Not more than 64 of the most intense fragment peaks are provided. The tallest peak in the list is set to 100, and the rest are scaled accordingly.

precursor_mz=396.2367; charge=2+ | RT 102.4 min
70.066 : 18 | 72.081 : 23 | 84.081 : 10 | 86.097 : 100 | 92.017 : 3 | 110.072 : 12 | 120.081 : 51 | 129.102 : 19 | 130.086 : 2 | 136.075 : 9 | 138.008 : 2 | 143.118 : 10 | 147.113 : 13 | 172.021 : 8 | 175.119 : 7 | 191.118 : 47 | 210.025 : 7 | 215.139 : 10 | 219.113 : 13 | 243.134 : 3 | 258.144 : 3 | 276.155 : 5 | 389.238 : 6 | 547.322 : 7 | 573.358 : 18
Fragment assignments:
- 147.113: y1 +K
- 276.155: y2 +E
- 389.238: y3 +I
- 573.358: y5 +AI
- 219.113: b2 +AF
- 129.102: y1-H2O
- 130.086: y1-NH3
- 258.144: y2-H2O
- 191.118: a2
- 215.139: internal IE-CO
- 243.134: internal IE
- 84.081: K-NH3 immonium
- 86.097: L/I immonium
- 120.081: F immonium
Potential peptides: {"AFAIIEK": "confident"}
Modifications: none
Molecular formula: C38H62N8O10
Theoretical neutral mass: 790.4589 Da
Mass error: -0.1 ppm
Explained intensity: 74%
Bond coverage: 4 of 6
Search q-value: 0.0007
From protein: Flagellar motor protein (PP_4335, Q88EW7)
Residues: 151-157
Protein's organism: Pseudomonas putida
Neutral mass: 790.459 Da
Order not shown by the fragments: A1-F2, A3-I4

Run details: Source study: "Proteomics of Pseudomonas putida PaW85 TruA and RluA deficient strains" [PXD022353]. Sample: Pseudomonas putida KT2440. Cleaved with trypsin. Run on LTQ Orbitrap XL.